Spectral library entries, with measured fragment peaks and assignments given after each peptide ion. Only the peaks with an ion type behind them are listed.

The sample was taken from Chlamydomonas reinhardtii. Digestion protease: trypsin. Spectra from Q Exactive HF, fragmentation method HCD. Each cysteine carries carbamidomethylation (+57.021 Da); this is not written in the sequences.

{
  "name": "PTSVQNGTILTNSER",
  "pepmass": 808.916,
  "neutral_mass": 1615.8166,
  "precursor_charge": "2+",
  "peak_mz": [171.113, 175.119, 199.108, 268.128, 286.140, 367.196, 505.229, 719.367, 990.509, 1104.560, 1215.591, 1232.624],
  "height": [54, 73, 61, 83, 50, 24, 40, 57, 48, 87, 29, 100],
  "label": ["a2", "y1", "b2", "b3-H2O", "b3", "b4-H2O", "y4", "y6", "y9", "y10", "y11-NH3", "y11"]
}
Estimated probability: 0.99

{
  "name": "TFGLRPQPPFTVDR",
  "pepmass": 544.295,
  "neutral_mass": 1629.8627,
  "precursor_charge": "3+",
  "peak_mz": [101.071, 120.081, 175.119, 221.128, 249.124, 327.213, 416.220, 519.774, 637.329, 691.881, 734.393, 765.407, 772.441, 800.438, 831.437, 1056.544],
  "height": [18, 59, 55, 100, 14, 11, 13, 8, 12, 81, 21, 16, 9, 8, 7, 11],
  "label": ["imm Q", "imm F", "y1", "a2", "b2", "internal-GLR", "y7^2+", "y9-H2O^2+", "y5", "y12^2+", "y6", "y13^2+", "a7", "b7", "y7", "y9"]
}
Estimated probability: 0.99

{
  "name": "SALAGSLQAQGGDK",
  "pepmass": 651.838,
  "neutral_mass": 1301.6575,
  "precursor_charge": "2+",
  "peak_mz": [129.102, 131.081, 147.113, 157.134, 159.076, 185.128, 200.102, 242.151, 254.149, 258.145, 272.160, 343.196, 376.182, 487.215, 504.239, 575.279, 686.306, 703.337, 816.412, 903.449, 960.470, 1031.514, 1144.587],
  "height": [35, 42, 17, 22, 69, 25, 7, 8, 12, 8, 100, 13, 40, 13, 31, 55, 22, 27, 24, 19, 76, 62, 10],
  "label": ["y1-H2O", "a2", "y1", "internal-AL-CO", "b2", "internal-AL", "internal-QA", "internal-LQ", "b3-H2O", "internal-GSL", "b3", "b4", "y4", "y5-NH3", "y5", "y6", "y7-NH3", "y7", "y8", "y9", "y10", "y11", "y12"]
}
Estimated probability: 0.99